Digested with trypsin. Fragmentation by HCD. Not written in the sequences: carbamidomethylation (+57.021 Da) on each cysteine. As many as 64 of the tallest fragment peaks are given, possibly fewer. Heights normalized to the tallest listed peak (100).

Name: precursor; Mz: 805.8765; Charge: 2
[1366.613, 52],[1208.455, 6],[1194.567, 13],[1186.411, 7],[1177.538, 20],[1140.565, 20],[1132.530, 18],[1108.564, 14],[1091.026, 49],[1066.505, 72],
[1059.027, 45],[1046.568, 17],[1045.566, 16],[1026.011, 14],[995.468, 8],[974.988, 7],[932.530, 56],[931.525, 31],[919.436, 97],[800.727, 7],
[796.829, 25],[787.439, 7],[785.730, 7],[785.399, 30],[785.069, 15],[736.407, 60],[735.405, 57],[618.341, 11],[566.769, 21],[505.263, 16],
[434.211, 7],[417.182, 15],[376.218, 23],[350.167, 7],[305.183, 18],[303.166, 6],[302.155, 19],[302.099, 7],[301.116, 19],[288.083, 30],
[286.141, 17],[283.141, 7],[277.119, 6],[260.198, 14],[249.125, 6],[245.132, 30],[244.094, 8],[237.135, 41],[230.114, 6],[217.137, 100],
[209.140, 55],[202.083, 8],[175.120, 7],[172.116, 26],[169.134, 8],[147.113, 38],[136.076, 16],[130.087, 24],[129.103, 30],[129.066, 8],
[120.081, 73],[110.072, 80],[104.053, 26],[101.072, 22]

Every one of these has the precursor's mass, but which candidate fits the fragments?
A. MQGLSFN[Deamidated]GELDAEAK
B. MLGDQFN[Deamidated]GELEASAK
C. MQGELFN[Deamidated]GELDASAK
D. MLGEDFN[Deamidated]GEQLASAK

Which one? B, MLGDQFN[Deamidated]GELEASAK. The number of matched b and y ions is 1 for A, 12 for B, 3 for C and 6 for D.

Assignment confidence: 0.99
Ions assigned:
m/z 101.072: imm. Q
m/z 104.053: imm. M
m/z 120.081: imm. F
m/z 129.103: y1-H2O
m/z 130.087: y1-NH3
m/z 147.113: y1
m/z 217.137: a2
m/z 230.114: internal ASA
m/z 245.132: b2
m/z 286.141: internal LGD
m/z 301.116: internal GDQ
m/z 302.099: internal N[Deamidated]GE
m/z 302.155: b3
m/z 305.183: y3
m/z 376.218: y4
m/z 417.182: b4
m/z 505.263: y5
m/z 618.341: y6
m/z 919.436: y9
m/z 1066.505: y10
m/z 1177.538: y11-NH3
m/z 1194.567: y11
m/z 1366.613: y13